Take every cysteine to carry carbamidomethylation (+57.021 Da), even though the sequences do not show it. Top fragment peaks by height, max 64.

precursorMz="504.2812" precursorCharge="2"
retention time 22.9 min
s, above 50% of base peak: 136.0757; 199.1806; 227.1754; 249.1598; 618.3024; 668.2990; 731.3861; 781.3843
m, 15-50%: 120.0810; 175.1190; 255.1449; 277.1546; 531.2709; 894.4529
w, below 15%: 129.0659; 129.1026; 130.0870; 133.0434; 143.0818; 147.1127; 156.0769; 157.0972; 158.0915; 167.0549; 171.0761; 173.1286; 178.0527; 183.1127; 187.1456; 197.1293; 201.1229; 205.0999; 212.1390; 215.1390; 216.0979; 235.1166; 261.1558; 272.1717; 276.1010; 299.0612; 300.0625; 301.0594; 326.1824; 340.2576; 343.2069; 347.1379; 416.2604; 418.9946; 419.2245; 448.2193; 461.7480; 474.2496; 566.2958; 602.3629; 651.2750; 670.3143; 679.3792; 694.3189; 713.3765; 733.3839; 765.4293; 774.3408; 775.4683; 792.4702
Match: LLIYGAS[Formyl]SR [45%] / LLIYGASS[Formyl]R [45%]
Source protein: Immunoglobulin kappa variable 3-20 (IGKV3-20, P01619)
Interpreted peaks under the best match:
- int. GA, 129.0659
- immonium Y, 136.0757
- y1-NH3, 158.0915
- y1, 175.1190
- a2, 199.1806
- y4-NH3²⁺, 216.0979
- b2, 227.1754
- int. IY-CO, 249.1598
- int. IY, 277.1546
- b3, 340.2576
- y4, 448.2193
- y6-NH3, 651.2750
- y6, 668.2990
- y7, 781.3843

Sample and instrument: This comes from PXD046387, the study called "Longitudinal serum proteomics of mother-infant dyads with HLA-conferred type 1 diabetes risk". Organism of origin: Homo sapiens. Conditions of this sample: material: cord blood serum; clinical group: HLA-conferred type 1 diabetes risk; time: birth. The proteins had been digested by trypsin. Precursors were fragmented using HCD; instrument: Q Exactive HF.